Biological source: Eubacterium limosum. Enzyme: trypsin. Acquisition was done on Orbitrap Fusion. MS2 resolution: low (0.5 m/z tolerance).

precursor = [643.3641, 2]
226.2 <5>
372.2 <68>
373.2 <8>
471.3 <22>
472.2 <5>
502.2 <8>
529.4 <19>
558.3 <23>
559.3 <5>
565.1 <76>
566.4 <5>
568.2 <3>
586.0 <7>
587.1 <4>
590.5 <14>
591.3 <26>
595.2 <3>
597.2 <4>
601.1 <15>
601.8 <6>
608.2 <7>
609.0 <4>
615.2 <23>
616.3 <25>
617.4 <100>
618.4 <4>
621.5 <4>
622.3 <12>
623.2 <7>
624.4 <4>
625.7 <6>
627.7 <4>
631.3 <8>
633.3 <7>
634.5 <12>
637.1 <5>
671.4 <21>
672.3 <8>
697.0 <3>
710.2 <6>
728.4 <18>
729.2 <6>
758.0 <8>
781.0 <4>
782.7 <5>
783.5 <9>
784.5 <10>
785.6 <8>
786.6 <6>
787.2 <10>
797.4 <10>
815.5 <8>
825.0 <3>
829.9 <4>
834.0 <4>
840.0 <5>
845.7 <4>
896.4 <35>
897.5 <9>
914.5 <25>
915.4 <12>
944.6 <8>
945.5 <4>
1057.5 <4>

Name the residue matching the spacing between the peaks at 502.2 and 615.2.
For a gap of 113.0, the match is leucine or isoleucine (L/I), with residue mass 113.1.

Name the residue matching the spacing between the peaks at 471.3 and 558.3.
Spacing 87.0 -> serine (S), residue mass 87.0.

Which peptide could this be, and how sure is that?
IDIC[Carbamidomethyl]ILSVPQK [firm, 99%]

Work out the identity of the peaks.
y3+	372.2
b8-H2O+	896.4
b8+	914.5
b5+	615.2
y5+	558.3
y4+	471.3
y6+	671.4
y9++	529.4
b6+	728.4
p-H2O++	634.5
b8+ 13C	915.4
y7+	784.5
b7-H2O+	797.4
b8-H2O+ 13C	897.5
y6+ 13C	672.3
b7+	815.5
y8+	944.6
b4+	502.2
y3+ 13C	373.2
b6+ 13C	729.2
y5+ 13C	559.3
y4+ 13C	472.2
y9+	1057.5
b5-H2O+	597.2
y8+ 13C	945.5

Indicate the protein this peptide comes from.
Redox-sensing transcriptional repressor Rex (rex, A0AAC9W365), residues 148 to 158.

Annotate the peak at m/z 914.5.
m/z 914.5, ion b8+, the first 8 residues (IDICILSV), charge 1+.

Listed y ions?
y3, y4, y5, y6, y7, y8 and y9.